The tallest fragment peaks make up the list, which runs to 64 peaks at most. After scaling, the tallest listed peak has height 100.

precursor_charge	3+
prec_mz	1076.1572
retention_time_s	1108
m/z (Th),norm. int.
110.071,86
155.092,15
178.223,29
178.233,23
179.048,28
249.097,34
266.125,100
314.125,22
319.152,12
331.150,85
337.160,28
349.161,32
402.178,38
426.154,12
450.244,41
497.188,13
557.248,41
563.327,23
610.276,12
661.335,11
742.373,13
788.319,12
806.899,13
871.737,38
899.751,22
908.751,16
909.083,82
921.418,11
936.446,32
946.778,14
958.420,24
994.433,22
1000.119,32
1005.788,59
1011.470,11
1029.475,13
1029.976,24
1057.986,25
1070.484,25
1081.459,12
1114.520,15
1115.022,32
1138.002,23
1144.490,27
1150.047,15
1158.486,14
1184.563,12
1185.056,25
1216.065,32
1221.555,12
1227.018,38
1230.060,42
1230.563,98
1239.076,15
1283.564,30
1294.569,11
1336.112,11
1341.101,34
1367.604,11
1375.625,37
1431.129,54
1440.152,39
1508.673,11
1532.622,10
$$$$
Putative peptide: NPHQALLHTANRPEDEC[Carbamidomethyl]VGEGLAC[Carbamidomethyl]HQLC[Carbamidomethyl] [high]
Mods: carbamidomethylation on C17, carbamidomethylation on C24 and carbamidomethylation on C28
Calculated mass: 3225.4502 Da
Precursor mass error: -0.1 ppm
Matched intensity: 41%
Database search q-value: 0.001
From protein: Receptor tyrosine-protein kinase erbB-2 (ERBB2, P04626)
Species: Homo sapiens
Order not shown by the fragments: N1-P2, A5-L6, T9-D15, E16-V18, G21-L22, A23-C24, H25-L27
Fragment annotation:
m/z 110.071: H immonium
m/z 331.150: b(3)-H2O
m/z 1005.788: y(26)(3+)
m/z 1431.129: y(25)-NH3(2+)
m/z 557.248: y(4)
m/z 450.244: internal HQAL
m/z 402.178: y(3)-H2O
m/z 1227.018: y(21)(2+)
m/z 1375.625: y(24)(2+)
m/z 349.161: b(3)
m/z 1283.564: y(22)(2+)
m/z 337.160: internal HQA
m/z 179.048: y(1)
m/z 1144.490: y(10)
m/z 1070.484: b(19)(2+)
m/z 958.420: y(8)
m/z 1158.486: y(20)(2+)
m/z 497.188: internal AC[Carbamidomethyl]HQ
m/z 426.154: internal C[Carbamidomethyl]HQ
m/z 788.319: y(6)
m/z 661.335: b(6)
m/z 1532.622: y(13)

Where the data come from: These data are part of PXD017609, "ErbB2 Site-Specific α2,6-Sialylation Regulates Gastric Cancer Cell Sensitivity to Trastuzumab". The sample under study is from Homo sapiens. The sample: material: ErbB2 immunoprecipitate, gel band. The proteins underwent trypsin digestion. Setup: Orbitrap Fusion, HCD.